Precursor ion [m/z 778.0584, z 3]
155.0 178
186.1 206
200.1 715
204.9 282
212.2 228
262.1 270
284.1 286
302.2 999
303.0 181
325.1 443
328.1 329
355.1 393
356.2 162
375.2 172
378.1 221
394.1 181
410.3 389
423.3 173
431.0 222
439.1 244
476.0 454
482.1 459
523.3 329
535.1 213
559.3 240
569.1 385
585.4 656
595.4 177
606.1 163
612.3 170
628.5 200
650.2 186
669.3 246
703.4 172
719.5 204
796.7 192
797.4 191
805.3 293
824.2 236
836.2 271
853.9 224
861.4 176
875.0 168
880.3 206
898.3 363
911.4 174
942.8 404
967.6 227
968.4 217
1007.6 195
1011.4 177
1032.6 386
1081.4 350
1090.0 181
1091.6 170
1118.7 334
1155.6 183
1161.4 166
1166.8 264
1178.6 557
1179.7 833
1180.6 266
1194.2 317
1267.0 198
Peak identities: {"262.1": "y2+", "375.2": "y3+", "585.4": "y5+", "1081.4": "y10+", "1178.6": "y11+", "797.4": "y15++", "861.4": "y16++", "186.1": "b2+", "482.1": "b5+", "476.0": "b9++", "719.5": "b14++"}
Proposed peptide: GQAKPEQNPGM[+15.9949]PDAVPNPLLDK [99%]
Mods: oxidation on M11 | Backbone bonds with an ion: 11 of 21 | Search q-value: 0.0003 | Source protein: Pulmonary surfactant-associated protein B (Sftpb, P50405) | Position in protein: 145-166 | Protein's organism: Mus musculus | Precursor neutral mass: 2331.153 Da | Order not shown by the fragments: G1-Q2, A3-P5, N8-P9, G10-M11, D13-A14, V15-N17, P18-L19, D21-K22

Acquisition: The biological material was derived from Mus musculus. Proteolysis: trypsin. Low-resolution MS/MS; allow 0.5 m/z on fragment masses.